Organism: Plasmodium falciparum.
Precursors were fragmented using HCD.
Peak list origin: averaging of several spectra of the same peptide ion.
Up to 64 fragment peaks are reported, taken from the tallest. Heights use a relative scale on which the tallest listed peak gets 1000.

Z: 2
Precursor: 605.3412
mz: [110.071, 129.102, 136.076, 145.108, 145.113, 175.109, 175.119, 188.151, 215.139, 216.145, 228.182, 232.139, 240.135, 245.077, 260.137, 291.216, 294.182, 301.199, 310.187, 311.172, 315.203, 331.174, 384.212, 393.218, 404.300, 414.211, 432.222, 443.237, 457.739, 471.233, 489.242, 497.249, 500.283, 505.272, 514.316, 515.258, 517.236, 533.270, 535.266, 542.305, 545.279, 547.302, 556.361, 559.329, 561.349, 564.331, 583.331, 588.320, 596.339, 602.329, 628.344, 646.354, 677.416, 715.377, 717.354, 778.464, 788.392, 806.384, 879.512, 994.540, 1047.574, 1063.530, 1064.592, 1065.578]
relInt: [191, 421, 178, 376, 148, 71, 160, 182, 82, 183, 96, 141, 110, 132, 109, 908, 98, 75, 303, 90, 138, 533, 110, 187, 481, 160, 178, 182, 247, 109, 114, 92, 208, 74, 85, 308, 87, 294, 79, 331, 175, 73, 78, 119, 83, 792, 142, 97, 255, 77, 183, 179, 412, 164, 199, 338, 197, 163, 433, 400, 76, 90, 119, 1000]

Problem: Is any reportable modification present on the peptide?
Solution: Yes, the peptide carries an iTRAQ 4-plex tag on the N-terminus, carbamidomethylation on C6 and an iTRAQ 4-plex tag on K8.

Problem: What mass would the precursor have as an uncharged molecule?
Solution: Multiplying (m/z − 1.00728) by 2 gives a neutral mass of 1208.668 Da.

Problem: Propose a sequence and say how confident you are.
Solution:
  (itraq4)-ADTTIC(cam)LK(itraq4) (confident)

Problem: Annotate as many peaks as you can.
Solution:
| m/z | ion |
|---|---|
| 291.216 | y1 |
| 404.300 | y2 |
| 564.331 | y3 |
| 677.416 | y4 |
| 778.464 | y5 |
| 879.512 | y6 |
| 994.540 | y7 |
| 216.145 | b1 |
| 331.174 | b2 |
| 432.222 | b3 |
| 533.270 | b4 |
| 646.354 | b5 |
| 806.384 | b6 |
| 547.302 | y3-NH3 |
| 414.211 | b3-H2O |
| 515.258 | b4-H2O |
| 628.344 | b5-H2O |
| 188.151 | a1 |
| 505.272 | a4 |
| 596.339 | prec-H2O^2 |
| 215.139 | int. TI |
| 145.108 | tag ion |